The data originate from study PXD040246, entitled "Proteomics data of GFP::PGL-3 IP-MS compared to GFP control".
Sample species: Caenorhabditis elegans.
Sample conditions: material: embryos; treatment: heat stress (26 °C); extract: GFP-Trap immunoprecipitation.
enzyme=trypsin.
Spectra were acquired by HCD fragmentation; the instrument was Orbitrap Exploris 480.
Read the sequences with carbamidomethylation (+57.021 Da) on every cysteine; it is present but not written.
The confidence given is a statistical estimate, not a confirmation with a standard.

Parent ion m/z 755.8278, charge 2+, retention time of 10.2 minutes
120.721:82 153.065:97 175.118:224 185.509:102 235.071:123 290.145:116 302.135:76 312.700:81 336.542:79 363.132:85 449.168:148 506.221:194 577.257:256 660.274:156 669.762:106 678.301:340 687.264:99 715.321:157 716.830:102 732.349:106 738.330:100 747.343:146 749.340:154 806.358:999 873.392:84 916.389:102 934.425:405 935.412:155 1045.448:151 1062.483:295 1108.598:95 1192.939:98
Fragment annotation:
- y8, 806.358
- y9, 934.425
- y6, 678.301
- y10, 1062.483
- y5, 577.257
- y1, 175.118
- y4, 506.221
- y7, 749.340
- y10-NH3, 1045.448
- b4, 449.168
- y2, 290.145
- b9-H2O, 916.389
- b6-H2O, 687.264
- SM[+15.9949]Q internal, 363.132
- b3, 302.135
Assignment: VDSM[+15.9949]QQGATASEDR (99%)
Modifications: oxidation on M4; Calculated monoisotopic mass: 1509.6366 Da; Source protein: HoloCentric chromosome binding Protein (hcp-1, O76447); Protein positions: 333-346; Organism: Caenorhabditis elegans